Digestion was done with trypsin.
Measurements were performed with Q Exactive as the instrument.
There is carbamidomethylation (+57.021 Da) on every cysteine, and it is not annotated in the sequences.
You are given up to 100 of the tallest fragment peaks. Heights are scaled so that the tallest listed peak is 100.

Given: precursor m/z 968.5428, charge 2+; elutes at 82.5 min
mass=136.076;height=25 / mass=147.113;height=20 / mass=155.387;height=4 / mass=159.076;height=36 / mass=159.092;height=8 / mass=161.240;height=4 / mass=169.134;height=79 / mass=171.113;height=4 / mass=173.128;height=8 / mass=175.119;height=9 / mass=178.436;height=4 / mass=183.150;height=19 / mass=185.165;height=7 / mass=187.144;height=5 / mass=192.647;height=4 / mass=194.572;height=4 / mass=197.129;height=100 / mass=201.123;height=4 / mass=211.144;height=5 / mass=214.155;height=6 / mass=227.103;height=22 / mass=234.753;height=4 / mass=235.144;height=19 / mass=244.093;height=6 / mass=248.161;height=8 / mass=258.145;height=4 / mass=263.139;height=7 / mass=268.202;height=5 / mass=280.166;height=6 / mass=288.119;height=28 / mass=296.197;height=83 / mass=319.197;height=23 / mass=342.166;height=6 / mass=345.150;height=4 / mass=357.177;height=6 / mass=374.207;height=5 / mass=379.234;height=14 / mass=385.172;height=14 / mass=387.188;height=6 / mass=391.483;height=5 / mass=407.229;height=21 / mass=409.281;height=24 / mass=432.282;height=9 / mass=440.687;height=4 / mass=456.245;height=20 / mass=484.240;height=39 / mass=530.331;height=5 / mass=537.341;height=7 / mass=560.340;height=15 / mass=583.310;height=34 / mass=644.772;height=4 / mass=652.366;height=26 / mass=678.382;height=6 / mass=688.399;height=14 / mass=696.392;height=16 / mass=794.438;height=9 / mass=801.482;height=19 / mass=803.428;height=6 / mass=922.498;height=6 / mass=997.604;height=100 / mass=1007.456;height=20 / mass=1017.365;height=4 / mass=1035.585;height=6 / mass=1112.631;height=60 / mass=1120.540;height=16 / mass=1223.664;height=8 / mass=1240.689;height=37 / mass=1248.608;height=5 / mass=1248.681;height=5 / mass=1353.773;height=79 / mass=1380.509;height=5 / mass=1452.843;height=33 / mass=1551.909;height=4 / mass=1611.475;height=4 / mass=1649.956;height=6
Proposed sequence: SAEPVVLQDPVLQQIATK
P(correct): 0.99
Formula: C86H146N22O28
Calculated mass: 1935.0677 Da
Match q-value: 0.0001
Observed mass: 1935.071 Da
Order not shown by the fragments: S1-A2, P10-V11
Peak assignments:
197.13 → int. PV
997.60 → y9+
296.20 → int. PVV
1353.77 → y12+
169.13 → int. PV-CO
1112.63 → y10+
484.24 → b5+
1240.69 → y11+
159.08 → b2+
583.31 → b6+
1452.84 → y13+
288.12 → b3+
652.37 → int. PVVLQD
409.28 → int. PVVL
319.20 → y3+
227.10 → int. EP
147.11 → y1+
456.25 → a5+
801.48 → y7+
696.39 → b7+
560.34 → y5+
688.40 → y6+
385.17 → b4+
432.28 → y4+
248.16 → y2+
1223.66 → y11-NH3+
537.34 → int. PVVLQ
244.09 → int. QD
357.18 → a4+
678.38 → b7-H2O+
1248.68 → b12+
1551.91 → y14+